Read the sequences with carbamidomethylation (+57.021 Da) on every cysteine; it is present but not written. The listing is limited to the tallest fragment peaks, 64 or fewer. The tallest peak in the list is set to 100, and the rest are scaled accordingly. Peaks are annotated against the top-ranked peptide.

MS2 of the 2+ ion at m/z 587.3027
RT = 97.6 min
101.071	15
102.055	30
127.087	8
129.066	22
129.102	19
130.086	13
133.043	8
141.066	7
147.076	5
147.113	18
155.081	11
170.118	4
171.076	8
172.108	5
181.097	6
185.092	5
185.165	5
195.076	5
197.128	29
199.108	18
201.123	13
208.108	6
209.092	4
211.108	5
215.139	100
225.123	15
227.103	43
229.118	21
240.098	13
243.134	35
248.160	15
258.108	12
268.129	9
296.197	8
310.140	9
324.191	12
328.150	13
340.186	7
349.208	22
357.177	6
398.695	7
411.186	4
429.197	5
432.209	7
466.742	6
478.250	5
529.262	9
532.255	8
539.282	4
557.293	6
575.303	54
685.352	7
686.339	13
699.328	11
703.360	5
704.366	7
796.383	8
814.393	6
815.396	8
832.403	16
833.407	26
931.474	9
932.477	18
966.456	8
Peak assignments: y1 +K (147.113); y2 +T (248.160); y3 +T (349.208); y4 +E (478.250); y5 +P (575.303); y6 +Q (703.360); y7 +E (832.403); y8 +V (931.474); b2 +EL (243.134); y1-H2O (129.102); y1-NH3 (130.086); y5-H2O (557.293); y6-H2O (685.352); y6-NH3 (686.339); y7-H2O (814.393); b2-H2O (225.123); b3-H2O (324.191); a1 (102.055); a2 (215.139); PE-CO internal (199.108); VE-CO internal (201.123); PE-H2O internal (209.092); VE-H2O internal (211.108); PE internal (227.103); VE internal (229.118); EQ-H2O internal (240.098); EQ internal (258.108); PET-H2O internal (310.140); PET internal (328.150); VEQ internal (357.177); PETT internal (429.197); imm. Q (101.071)
Peptide call: ELVEQPETTK
Assignment confidence: 99%
Modifications: none
Error: -1.4 ppm
Explained intensity: 67%
Bonds covered: 8 of 9
Protein: Uncharacterized protein (Bm630, A0A4E9EXP0)
Protein positions: 207-216
Measured neutral mass: 1172.591 Da
Residues the ladder does not order: E1-L2

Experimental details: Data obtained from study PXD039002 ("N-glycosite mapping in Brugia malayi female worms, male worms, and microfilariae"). Derived from Brugia malayi. Worm lysis in SDS/DTT, FASP trypsin digestion, optional Fbs1-GYR N-glycopeptide enrichment, PNGase F deglycosylation in 18O water; nanoLC C18 (Aurora 25 cm) 180 min gradient, Q Exactive, top-10 stepped-energy HCD, technical triplicates. Sample details: material: whole worms; time: adult male; treatment: PNGase F deglycosylation in 18O water; extract: total tryptic peptides (no enrichment). The proteins underwent trypsin digestion. Instrument for these spectra: Q Exactive.